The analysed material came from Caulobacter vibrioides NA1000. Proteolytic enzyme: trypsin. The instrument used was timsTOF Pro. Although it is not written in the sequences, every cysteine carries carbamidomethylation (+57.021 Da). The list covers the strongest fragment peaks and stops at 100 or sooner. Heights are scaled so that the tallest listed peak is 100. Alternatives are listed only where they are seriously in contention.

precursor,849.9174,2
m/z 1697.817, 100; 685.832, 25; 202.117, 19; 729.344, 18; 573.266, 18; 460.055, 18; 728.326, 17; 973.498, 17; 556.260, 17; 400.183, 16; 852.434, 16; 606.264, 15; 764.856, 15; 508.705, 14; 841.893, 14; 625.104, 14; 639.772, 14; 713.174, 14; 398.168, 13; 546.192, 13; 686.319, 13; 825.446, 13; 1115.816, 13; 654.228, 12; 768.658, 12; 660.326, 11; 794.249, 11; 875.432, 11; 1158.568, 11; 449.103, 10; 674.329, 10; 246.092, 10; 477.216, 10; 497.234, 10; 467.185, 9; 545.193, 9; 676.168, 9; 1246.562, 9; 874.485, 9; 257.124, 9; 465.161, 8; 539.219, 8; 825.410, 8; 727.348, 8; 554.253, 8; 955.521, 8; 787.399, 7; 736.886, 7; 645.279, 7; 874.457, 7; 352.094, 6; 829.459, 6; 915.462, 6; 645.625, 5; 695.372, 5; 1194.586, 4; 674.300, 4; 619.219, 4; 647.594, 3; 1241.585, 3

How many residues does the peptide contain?
A total of 17 residues.

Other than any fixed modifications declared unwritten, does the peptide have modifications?
No, there is none to report.

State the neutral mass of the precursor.
1697.820 Da, the result of (m/z minus 1.00728) times 2.

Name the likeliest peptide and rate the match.
1) VAASPDGQVSLTDPDAR (almost certain)

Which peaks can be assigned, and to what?
y13 2+ = 685.832, y14 2+ = 729.344, y5 = 573.266, y9 = 973.498, y15 2+ = 764.856, y11 = 1158.568, b9 = 825.410, y7 = 787.399, y6 = 674.300, b13 = 1241.585

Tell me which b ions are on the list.
b9 and b13.